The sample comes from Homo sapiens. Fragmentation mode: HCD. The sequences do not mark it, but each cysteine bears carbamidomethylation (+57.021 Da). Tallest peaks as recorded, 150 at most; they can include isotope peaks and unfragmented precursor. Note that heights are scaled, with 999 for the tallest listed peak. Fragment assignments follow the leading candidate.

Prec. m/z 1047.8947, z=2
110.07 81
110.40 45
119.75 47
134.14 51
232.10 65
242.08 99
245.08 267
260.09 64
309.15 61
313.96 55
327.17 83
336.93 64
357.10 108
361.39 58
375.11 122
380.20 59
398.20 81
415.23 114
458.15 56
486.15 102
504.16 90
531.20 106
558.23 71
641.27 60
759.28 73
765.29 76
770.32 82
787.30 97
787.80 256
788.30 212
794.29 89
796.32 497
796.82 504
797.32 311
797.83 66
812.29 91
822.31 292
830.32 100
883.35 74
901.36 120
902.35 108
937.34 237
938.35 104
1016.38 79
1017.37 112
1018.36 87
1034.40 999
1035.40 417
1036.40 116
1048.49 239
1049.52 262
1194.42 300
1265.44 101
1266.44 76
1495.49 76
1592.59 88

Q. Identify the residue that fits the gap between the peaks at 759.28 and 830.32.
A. The distance between the peaks is 71.04, which fits the residue mass of alanine (A), 71.04.

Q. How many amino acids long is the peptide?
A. It has 20 residues.

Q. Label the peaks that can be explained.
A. 110.07 (imm H); 232.10 (a3); 242.08 (b3-H2O); 245.08 (int. DE); 260.09 (b3); 327.17 (int. PGTA); 357.10 (b4-H2O); 375.11 (b4); 398.20 (int. PGTAA); 486.15 (b5-H2O); 504.16 (b5); 531.20 (y4); 558.23 (int. PGTAAC); 641.27 (int. PN[Deamidated]GSFH); 759.28 (b8); 765.29 (y6); 787.30 (y15-H2O++); 787.80 (y15-NH3++); 788.30 (y15-NH3++ M+1); 796.32 (y15++); 796.82 (y15++ M+1); 797.32 (y15++ M+2); 797.83 (y15++ M+3); 812.29 (b9-H2O); 822.31 (y7); 830.32 (b9); 883.35 (b10-H2O); 901.36 (b10); 937.34 (y8); 938.35 (y8 M+1); 1016.38 (y9-H2O); 1017.37 (y9-NH3); 1034.40 (y9); 1035.40 (y9 M+1); 1036.40 (y9 M+2); 1194.42 (y10); 1265.44 (y11); 1266.44 (y11 M+1)

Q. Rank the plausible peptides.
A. DGSDEPGTAACPN[Deamidated]GSFHCTN
Confidence in the match: 0.99
Lower-ranked matches: none

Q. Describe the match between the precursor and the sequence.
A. Referenced to the computed m/z of 1047.8918, the error is +2.7 ppm.

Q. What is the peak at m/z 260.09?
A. m/z: 260.09 | Ion: b3 | Description: the first 3 residues (DGS), charge 1+